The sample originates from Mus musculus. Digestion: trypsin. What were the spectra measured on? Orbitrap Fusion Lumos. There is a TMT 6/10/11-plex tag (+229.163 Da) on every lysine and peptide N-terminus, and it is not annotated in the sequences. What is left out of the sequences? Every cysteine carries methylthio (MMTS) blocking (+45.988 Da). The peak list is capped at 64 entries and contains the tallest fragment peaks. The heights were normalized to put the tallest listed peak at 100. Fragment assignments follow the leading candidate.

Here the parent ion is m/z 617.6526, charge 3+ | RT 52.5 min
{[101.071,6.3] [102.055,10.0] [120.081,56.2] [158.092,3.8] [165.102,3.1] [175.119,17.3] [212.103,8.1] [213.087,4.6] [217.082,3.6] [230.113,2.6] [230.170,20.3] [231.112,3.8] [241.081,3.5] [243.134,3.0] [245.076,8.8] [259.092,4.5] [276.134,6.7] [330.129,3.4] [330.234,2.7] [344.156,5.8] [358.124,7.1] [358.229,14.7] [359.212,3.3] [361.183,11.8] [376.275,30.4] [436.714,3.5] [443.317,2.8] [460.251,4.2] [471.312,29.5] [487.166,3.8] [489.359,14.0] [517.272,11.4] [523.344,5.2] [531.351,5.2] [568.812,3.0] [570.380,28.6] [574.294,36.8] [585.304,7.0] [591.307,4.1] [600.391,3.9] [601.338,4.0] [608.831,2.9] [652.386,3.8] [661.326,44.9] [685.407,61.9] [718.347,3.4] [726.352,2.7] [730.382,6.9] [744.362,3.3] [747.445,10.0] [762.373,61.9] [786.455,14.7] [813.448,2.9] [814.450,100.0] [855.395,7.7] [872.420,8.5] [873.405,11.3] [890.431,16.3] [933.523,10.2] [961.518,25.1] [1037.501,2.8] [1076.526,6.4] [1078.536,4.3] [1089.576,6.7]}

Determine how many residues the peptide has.
Peptide length = 15 residues.

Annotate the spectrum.
175.119 = y1 +R, 361.183 = y3 +GE, 460.251 = y4 +V, 517.272 = y5 +G, 574.294 = y6 +G, 661.326 = y7 +S, 762.373 = y8 +T, 890.431 = y9 +Q, 1037.501 = y10 +F, 358.229 = b1 +Q, 471.312 = b2 +L, 570.380 = b3 +V, 685.407 = b4 +D, 814.450 = b5 +E, 961.518 = b6 +F, 1089.576 = b7 +Q, 158.092 = y1-NH3, 344.156 = y3-NH3, 744.362 = y8-H2O, 872.420 = y9-H2O, 873.405 = y9-NH3, 436.714 = y9-H2O++, 330.234 = a1, 443.317 = a2, 786.455 = a5, 933.523 = a6, 212.103 = int(QT-H2O), 217.082 = int(DE-CO), 230.113 = int(QT), 245.076 = int(DE), 276.134 = int(FQ), 101.071 = immonium Q, 102.055 = immonium E, 120.081 = immonium F, 230.170 = intact tag

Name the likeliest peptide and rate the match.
{"QLVDEFQTSGGVGER": "secure"}